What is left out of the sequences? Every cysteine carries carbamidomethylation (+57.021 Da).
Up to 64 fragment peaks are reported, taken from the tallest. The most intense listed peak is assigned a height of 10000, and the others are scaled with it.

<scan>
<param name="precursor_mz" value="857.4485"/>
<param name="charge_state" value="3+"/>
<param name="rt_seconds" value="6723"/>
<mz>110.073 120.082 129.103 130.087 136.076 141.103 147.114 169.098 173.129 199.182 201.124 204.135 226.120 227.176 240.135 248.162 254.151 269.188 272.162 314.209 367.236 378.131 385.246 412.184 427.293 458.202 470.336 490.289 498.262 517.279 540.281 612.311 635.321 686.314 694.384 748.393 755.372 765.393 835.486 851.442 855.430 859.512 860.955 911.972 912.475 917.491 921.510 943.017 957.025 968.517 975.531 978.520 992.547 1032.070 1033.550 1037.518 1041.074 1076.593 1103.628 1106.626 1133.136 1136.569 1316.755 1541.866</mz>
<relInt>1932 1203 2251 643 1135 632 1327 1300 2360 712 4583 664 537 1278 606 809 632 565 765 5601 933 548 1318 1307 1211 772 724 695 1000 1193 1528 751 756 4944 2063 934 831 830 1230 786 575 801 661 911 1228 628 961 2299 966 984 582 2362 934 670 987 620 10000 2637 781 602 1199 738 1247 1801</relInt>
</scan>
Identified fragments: 110.073 is imm. H; 129.103 is y1-H2O; 130.087 is y1-NH3; 136.076 is imm. Y; 147.114 is y1; 314.209 is SLL internal; 427.293 is SLLI internal; 458.202 is b4; 498.262 is y4; 635.321 is y5; 686.314 is b6; 755.372 is b13++; 851.442 is parent-H2O+++; 855.430 is b15++; 911.972 is b16++; 912.475 is b16++ isotope; 943.017 is y16++; 968.517 is b17++
Possible identities:
1. ERGDIDPNRDLIDSLLIHSTYK (0.90)
Mods: none
Formula: C111H180N32O38
Mass error: +3.9 ppm
Backbone bonds with an ion: 8 of 21
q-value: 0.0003
Protein match: Lanosterol 14-alpha demethylase (ERG11, P10613)
Species: Candida albicans
Residues the ladder does not order: E1-D4, I5-D6, P7-D13, S14-L15, S19-Y21

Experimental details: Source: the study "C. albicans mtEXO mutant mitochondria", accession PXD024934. The sample was sourced from Candida albicans. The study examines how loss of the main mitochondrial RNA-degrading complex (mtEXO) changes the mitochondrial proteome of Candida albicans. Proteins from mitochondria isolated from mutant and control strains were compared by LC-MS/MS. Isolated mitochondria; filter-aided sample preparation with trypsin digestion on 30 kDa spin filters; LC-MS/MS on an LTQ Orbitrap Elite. Sample details: material: isolated mitochondria; extract: FASP trypsin digest. Enzyme used for proteolysis: trypsin. MS instrument: LTQ Orbitrap Elite | fragmentation: HCD.